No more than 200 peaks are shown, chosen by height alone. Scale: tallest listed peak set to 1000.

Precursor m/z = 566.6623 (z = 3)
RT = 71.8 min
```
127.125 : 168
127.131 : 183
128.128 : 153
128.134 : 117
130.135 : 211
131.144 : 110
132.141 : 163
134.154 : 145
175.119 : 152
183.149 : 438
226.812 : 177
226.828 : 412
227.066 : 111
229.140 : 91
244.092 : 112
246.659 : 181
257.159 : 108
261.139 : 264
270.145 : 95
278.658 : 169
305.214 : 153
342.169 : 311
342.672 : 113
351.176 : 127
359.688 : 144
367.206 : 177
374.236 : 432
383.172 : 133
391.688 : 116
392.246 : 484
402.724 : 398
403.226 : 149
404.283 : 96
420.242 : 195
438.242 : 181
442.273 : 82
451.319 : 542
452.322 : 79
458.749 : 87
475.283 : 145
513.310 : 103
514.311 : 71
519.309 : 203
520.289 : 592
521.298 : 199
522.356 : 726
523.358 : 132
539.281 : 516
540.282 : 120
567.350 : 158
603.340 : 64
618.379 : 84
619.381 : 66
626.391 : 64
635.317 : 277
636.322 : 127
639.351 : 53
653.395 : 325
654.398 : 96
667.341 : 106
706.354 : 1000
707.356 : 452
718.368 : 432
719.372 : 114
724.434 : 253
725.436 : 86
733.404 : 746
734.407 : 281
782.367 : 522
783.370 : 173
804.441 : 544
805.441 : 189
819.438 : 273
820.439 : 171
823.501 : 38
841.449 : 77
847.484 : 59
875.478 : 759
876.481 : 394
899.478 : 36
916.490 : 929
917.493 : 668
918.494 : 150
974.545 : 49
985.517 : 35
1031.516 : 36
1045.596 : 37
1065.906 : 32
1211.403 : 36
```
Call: (+304.21)-VDVDAAVAMAK(+304.21) - 0.99
Mods: a TMTpro tag on the N-terminus and a TMTpro tag on K11; Formula: C62[13C]14H130N14[15N]4O22S; Share of listed intensity explained: 35%; Cleavages seen: 10 of 10; Neutral mass: 1696.965 Da
Annotated peaks: 127.125 reporter | 127.131 reporter | 128.128 reporter | 128.134 reporter | 130.135 reporter | 131.144 reporter | 132.141 reporter | 134.154 reporter | 305.214 whole tag | 404.283 b1 | 451.319 y1 | 452.322 y1 iso1 | 519.309 b2 | 522.356 y2 | 523.358 y2 iso1 | 618.379 b3 | 619.381 b3 iso1 | 653.395 y3 | 654.398 y3 iso1 | 724.434 y4 | 725.436 y4 iso1 | 733.404 b4 | 734.407 b4 iso1 | 804.441 b5 | 805.441 b5 iso1 | 823.501 y5 | 847.484 a6 | 875.478 b6 | 876.481 b6 iso1 | 974.545 b7
Probably mixed in: (+304.21)-SM(+15.99)QDPIADMLTR/3 at m/z 566.62, with 175.119 y1 | 520.289 y4 | 539.281 b2 | 635.317 y5 | 667.341 b3 | 706.354 y6 | 782.367 b4 | 819.438 y7 | 916.490 y8 | 1031.516 y9

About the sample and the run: Species of origin: Bdellovibrio bacteriovorus HD100. The sample: strain: HD100 and K-12 MG1655; material: cell pellet; genotype: wild type; medium: Ca/HEPES buffer. The digesting enzyme was trypsin. Instrument: Orbitrap Fusion Lumos.